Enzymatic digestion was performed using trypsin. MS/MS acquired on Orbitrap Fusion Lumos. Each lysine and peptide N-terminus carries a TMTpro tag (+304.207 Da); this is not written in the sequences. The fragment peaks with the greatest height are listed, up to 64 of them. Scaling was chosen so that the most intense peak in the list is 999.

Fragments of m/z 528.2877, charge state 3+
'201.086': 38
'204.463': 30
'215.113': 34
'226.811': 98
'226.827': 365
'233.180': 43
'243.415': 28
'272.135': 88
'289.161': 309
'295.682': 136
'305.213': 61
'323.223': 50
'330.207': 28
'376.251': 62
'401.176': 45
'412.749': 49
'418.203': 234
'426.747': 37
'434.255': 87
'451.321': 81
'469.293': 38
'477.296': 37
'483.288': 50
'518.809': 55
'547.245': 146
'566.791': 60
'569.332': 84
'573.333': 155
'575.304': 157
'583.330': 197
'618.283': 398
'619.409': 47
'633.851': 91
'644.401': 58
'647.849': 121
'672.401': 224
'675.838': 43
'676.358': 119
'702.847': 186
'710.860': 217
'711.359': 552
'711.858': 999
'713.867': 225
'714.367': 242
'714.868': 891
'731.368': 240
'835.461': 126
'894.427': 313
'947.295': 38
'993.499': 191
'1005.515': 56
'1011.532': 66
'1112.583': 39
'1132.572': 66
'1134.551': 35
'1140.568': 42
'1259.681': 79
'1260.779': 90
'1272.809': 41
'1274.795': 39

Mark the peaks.
289.161 -> y3; 418.203 -> y4; 547.245 -> y5; 618.283 -> y6; 731.368 -> y7; 894.427 -> y8; 993.499 -> y9; 575.304 -> y10 2+; 434.255 -> b1; 295.682 -> b2 2+; 426.747 -> b4 2+; 483.288 -> b5 2+; 518.809 -> b6 2+; 583.330 -> b7 2+; 647.849 -> b8 2+; 676.358 -> b9 2+; 215.113 -> y2-NH3; 272.135 -> y3-NH3; 401.176 -> y4-NH3; 1132.572 -> y10-NH3; 566.791 -> y10-NH3 2+; 573.333 -> b2-NH3; 672.401 -> b3-NH3; 835.461 -> b4-NH3; 201.086 -> int. AE; 305.213 -> intact tag

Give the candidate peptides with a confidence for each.
ERVYLAEEGGR
ID confidence: 99%
Next best: -

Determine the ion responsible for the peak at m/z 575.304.
m/z 575.304 represents y10 2+, namely the last 10 residues (RVYLAEEGGR), charge 2+.

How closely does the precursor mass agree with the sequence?
The m/z should be 528.2885 in theory, so the error is -1.4 ppm.

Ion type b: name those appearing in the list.
b1, b2, b4, b5, b6, b7, b8 and b9.